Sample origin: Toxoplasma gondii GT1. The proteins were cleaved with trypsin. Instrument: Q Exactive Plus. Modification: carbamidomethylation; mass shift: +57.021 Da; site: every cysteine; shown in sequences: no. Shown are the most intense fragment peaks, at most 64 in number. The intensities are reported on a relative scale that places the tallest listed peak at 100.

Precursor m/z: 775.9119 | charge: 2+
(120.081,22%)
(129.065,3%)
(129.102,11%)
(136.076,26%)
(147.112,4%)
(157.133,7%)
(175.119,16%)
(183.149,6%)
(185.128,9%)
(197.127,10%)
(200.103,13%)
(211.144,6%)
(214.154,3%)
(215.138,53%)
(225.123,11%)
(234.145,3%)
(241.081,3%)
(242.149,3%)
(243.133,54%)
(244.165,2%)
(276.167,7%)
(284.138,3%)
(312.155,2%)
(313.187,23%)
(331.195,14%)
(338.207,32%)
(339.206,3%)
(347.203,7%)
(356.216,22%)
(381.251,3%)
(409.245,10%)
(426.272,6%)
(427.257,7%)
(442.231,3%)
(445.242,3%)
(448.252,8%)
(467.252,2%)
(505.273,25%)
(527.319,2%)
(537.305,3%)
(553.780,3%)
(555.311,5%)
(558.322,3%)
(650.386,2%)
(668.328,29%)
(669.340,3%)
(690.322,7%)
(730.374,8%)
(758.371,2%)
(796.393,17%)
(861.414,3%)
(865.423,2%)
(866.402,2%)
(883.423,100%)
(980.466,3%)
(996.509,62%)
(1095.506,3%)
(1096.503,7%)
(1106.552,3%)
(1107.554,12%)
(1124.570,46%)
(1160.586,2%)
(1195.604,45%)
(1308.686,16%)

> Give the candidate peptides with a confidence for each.
EILAQLSQYGTATR
Match probability: 0.99

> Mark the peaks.
136.076	Imm-Y
157.133	internal-LA-CO
175.119	y(1)+
185.128	internal-LA
200.103	internal-AQ
214.154	internal-QL-CO
215.138	a(2)+
225.123	b(2)-H2O+
242.149	internal-QL
243.133	b(2)+
276.167	y(2)+
313.187	internal-LAQ
338.207	b(3)-H2O+
347.203	y(3)+
356.216	b(3)+
409.245	b(4)-H2O+
426.272	internal-ILAQ
427.257	b(4)+
448.252	y(4)+
505.273	y(5)+
527.319	a(5)+
537.305	b(5)-H2O+
553.780	y(10)-H2O++
555.311	b(5)+
650.386	b(6)-H2O+
668.328	y(6)+
796.393	y(7)+
865.423	y(8)-H2O+
866.402	y(8)-NH3+
883.423	y(8)+
996.509	y(9)+
1106.552	y(10)-H2O+
1107.554	y(10)-NH3+
1124.570	y(10)+
1195.604	y(11)+
1308.686	y(12)+

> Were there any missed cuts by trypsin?
Count: 0.

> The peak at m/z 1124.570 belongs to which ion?
Peak at m/z 1124.570, assigned y(10)+: the last 10 residues (QLSQYGTATR), charge 1+.

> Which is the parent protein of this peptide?
Fumarate hydratase (TGGT1_267330, S7VVH4), residues 604 to 617.

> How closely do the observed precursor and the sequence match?
Error -0.5 ppm vs. calculated m/z 775.9123.